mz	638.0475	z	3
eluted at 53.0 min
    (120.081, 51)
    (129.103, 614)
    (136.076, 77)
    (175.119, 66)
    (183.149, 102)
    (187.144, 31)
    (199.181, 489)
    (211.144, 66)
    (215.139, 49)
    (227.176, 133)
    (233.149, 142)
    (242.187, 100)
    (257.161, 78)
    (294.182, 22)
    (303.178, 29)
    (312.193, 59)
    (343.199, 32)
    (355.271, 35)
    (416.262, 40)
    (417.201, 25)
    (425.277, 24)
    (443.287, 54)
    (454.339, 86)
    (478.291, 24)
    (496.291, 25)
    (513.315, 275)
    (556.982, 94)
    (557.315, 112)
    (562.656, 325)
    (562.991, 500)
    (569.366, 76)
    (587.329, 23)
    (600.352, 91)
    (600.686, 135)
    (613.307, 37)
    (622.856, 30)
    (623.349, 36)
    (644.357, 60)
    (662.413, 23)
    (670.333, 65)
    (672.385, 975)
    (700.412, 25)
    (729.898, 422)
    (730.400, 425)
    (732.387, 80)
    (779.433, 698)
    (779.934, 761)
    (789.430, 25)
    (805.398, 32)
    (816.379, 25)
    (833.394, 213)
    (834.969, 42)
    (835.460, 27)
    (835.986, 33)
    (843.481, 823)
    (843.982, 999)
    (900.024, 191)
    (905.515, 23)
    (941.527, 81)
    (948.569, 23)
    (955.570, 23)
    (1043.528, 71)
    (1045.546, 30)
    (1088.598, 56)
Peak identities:
843.982: y15++ 13C
672.385: y12++
843.481: y15++
779.934: y14++ 13C
779.433: y14++
562.991: y15+++ 13C
199.181: a2
730.400: y13++ 13C
729.898: y13++
562.656: y15+++
513.315: y5
900.024: y16++
600.686: y16+++ 13C
227.176: b2
183.149: int. PL-CO
242.187: int. LK
600.352: y16+++
454.339: b4
941.527: y9
257.161: y5++
569.366: b5
211.144: int. PL
175.119: y1
644.357: y6
1088.598: y10
120.081: imm(F)
834.969: y15-NH3++
416.262: y4
355.271: b3
343.199: int. KVD
622.856: y11++
303.178: y3
700.412: b12++
496.291: y5-NH3
Interpretation: ILKVDVRFPLSMPLGAR
Conf.: confident
Modified residues: none; Molecular formula: C88H150N24O21S; Explained intensity: 80%; Species: Homo sapiens

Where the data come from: The sample was taken from Homo sapiens. Digestion enzyme: trypsin. Note that fragmentation was by HCD.